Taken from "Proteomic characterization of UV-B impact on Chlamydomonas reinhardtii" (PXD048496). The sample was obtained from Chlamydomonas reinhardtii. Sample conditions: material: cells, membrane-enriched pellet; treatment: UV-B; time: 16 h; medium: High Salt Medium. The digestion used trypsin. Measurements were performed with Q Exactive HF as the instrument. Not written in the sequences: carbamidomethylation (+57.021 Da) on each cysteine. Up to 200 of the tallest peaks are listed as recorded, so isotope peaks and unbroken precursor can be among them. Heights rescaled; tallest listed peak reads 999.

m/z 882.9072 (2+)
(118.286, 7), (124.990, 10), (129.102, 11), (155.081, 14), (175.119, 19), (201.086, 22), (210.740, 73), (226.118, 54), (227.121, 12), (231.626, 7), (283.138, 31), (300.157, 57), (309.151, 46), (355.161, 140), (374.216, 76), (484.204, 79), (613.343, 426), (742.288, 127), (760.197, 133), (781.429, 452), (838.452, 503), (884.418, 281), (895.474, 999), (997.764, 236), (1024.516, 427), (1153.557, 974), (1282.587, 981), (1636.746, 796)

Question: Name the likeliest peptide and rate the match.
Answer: GAPGAEEEEGGPAPAAAAGR
Posterior probability: 99%
Close rivals: none found

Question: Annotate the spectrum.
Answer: y1 = 175.119 | y4 = 374.216 | y7 = 613.343 | y9 = 781.429 | y10 = 838.452 | y11 = 895.474 | y12 = 1024.516 | y13 = 1153.557 | y14 = 1282.587 | y18 = 1636.746 | b3 = 226.118 | b4 = 283.138 | int. PG = 155.081 | int. AE = 201.086 | int. PGAE = 355.161 | int. PGAEE = 484.204 | b3 isotope = 227.121

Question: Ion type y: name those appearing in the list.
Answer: y1, y4, y7, y9, y10, y11, y12, y13, y14 and y18.

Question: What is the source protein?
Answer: Disease resistance R13L4/SHOC-2-like LRR domain-containing protein (CHLRE_04g231614v5, A0A2K3DUZ3), residues 457 to 476.